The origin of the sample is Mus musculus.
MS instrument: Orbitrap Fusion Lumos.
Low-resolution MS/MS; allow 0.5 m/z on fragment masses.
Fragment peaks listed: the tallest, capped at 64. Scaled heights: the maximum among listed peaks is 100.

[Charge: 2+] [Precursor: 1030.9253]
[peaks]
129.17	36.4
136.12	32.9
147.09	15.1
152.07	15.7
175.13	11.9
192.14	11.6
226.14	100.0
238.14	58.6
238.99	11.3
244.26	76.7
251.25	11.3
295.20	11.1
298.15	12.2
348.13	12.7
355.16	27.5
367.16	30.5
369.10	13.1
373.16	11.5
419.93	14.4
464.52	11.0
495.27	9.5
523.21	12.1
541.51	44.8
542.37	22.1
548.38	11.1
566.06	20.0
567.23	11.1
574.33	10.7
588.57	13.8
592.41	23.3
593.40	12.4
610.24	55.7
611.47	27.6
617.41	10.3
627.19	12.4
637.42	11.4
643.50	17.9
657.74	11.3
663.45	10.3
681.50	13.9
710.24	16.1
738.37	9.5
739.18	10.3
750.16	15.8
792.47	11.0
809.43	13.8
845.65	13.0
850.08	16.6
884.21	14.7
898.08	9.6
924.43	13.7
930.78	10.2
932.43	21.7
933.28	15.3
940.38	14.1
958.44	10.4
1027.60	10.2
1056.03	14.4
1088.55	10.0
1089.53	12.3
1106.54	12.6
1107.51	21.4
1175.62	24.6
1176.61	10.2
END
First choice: S(ph)PAEPKS(ph)PAEAKS(ph)PAEPK
Certainty: 99%
Monoisotopic mass: 2059.8306 Da
Precursor mass error: +2.6 ppm
Neutral mass: 2059.836 Da
Order not fixed by the main ion series: S1-P8, A9-S13, P14-A15
Explained peaks: 129.17 -> y1-H2O, 147.09 -> y1, 226.14 -> y2-H2O, 238.14 -> b3-H3PO4, 244.26 -> y2, 355.16 -> y3-H2O, 367.16 -> b4-H3PO4, 373.16 -> y3, 541.51 -> y5, 592.41 -> b6-H3PO4, 610.24 -> y6-H3PO4, 738.37 -> y7-H3PO4, 809.43 -> y8-H3PO4 or b14^2+, 1089.53 -> y10-H2O, 1106.54 -> y11-H3PO4, 1107.51 -> y10